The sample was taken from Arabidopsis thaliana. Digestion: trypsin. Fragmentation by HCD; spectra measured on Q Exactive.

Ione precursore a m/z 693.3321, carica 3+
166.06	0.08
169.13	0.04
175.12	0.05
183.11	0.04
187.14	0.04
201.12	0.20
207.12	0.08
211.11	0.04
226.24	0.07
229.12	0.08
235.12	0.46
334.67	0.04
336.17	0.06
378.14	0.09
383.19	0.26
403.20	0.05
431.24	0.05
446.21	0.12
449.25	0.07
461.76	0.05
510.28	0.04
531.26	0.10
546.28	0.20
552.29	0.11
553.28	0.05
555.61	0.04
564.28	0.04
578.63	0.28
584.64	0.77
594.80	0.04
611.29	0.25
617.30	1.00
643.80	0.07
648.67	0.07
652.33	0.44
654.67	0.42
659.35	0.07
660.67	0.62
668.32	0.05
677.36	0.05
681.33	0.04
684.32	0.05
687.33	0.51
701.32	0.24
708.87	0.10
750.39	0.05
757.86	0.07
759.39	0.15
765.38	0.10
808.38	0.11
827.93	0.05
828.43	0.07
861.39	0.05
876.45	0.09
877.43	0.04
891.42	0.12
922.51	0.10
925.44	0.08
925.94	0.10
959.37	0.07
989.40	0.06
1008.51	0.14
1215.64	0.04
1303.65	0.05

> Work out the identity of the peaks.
[(175.12, "y1 +R"), (403.20, "y3 +NN"), (531.26, "y4 +Q"), (668.32, "y5 +H"), (334.67, "y5++"), (765.38, "y6 +P"), (383.19, "y6++"), (989.40, "y8 +GS(+79.97)"), (701.32, "y12++"), (757.86, "y13++ +L"), (808.38, "y14++ +T"), (925.44, "y16++ +PH"), (617.30, "y16+++"), (229.12, "b2 +EV"), (564.28, "b5 +PHT"), (677.36, "b6 +L"), (891.42, "y8-H3PO4"), (446.21, "y8-H3PO4++"), (553.28, "y10-H3PO4++"), (1303.65, "y12-H3PO4"), (652.33, "y12-H3PO4++"), (708.87, "y13-H3PO4++"), (759.39, "y14-H3PO4++"), (827.93, "y15-H3PO4++"), (876.45, "y16-H3PO4++"), (211.11, "b2-H2O"), (659.35, "b6-H2O"), (1215.64, "b12-H3PO4"), (201.12, "a2"), (660.67, "p-H3PO4+++"), (687.33, "p-H2O+++"), (207.12, "internal-PH-CO"), (235.12, "internal-PH"), (336.17, "internal-PHT"), (449.25, "internal-PHTL"), (828.43, "y15-H3PO4++ iso1"), (925.94, "y16++ iso1")]

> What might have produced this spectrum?
EVPHTLPTTLGS(+79.97)PHQNNR (prob. 99%)